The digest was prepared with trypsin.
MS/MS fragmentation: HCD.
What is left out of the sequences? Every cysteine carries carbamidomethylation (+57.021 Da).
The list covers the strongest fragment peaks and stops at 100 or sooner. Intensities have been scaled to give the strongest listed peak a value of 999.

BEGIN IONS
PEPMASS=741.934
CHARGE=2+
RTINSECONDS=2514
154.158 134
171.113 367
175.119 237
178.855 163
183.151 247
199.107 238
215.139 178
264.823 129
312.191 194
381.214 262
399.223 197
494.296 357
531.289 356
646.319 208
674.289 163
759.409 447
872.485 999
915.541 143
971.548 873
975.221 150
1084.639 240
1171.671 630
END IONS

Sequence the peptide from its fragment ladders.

The precursor ion (m/z 741.934, charge 2+) has a neutral mass of 1481.853 Da.

y ions, from the C-terminus, starting at water plus a proton (19.018):
y1 175.119: +156.101 = R
y? 531.289: +356.170 = a gap of unknown composition
y? 646.319: +115.030 = D
y? 759.409: +113.090 = L/I
y? 872.485: +113.076 = L/I
y? 971.548: +99.063 = V
y? 1084.639: +113.091 = L/I
y? 1171.671: +87.032 = S
Last y ion to MH+: 311.19 = a gap of unknown composition

b series, N-terminal residue first, counted from a proton (1.007):
b2 199.107: +198.100 = a gap that could be P + T
b3 312.191: +113.084 = L/I
b4 399.223: +87.032 = S

These steps get as far as (198.100 Da)LSLVLLD(356.170 Da)R, leaving the gaps open. I and L are not distinguished.

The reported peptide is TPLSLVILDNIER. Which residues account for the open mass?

Gap 198.100 -> TP (198.100)
Gap 356.170 -> NIE (356.170)
The whole peptide comes to 1481.845 Da, against 1481.853 measured.

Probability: 0.99
Peak assignments: 171.113 -> a2, 175.119 -> y1, 199.107 -> b2, 312.191 -> b3, 381.214 -> b4-H2O, 399.223 -> b4, 494.296 -> b5-H2O, 531.289 -> y4, 646.319 -> y5, 759.409 -> y6, 872.485 -> y7, 971.548 -> y8, 1084.639 -> y9, 1171.671 -> y10